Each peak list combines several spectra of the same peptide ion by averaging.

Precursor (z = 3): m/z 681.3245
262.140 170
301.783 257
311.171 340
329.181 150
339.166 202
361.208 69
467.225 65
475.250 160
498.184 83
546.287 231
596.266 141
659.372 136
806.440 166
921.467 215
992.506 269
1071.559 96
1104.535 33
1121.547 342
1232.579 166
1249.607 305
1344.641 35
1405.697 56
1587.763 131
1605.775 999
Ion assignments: 262.140 -> y2 +DK; 361.208 -> y3 +V; 475.250 -> y4 +N; 546.287 -> y5 +A; 659.372 -> y6 +L; 806.440 -> y7 +F; 921.467 -> y8 +D; 992.506 -> y9 +A; 1121.547 -> y10 +E; 1249.607 -> y11 +Q; 1405.697 -> y13 +GV; 1605.775 -> y15 +EA; 1232.579 -> y11-NH3; 1587.763 -> y15-H2O
Call: S[+79.9663]IREAGVQEADFLANVDK
Conf.: high, 99%
Alternatives: nothing close
Chemical formula: C84H137N24O33P | Calculated mass: 2040.9518 Da | Matched intensity: 71% | Bonds covered: 12 of 17 | Protein: Bifunctional aldehyde-alcohol dehydrogenase AdhE (adhE, P0A9Q7) | Stretches of unproven order: S1-R3, E4-A5, G6-V7, D17-K18

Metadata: The specimen is from Escherichia coli. How were the ions fragmented? By HCD.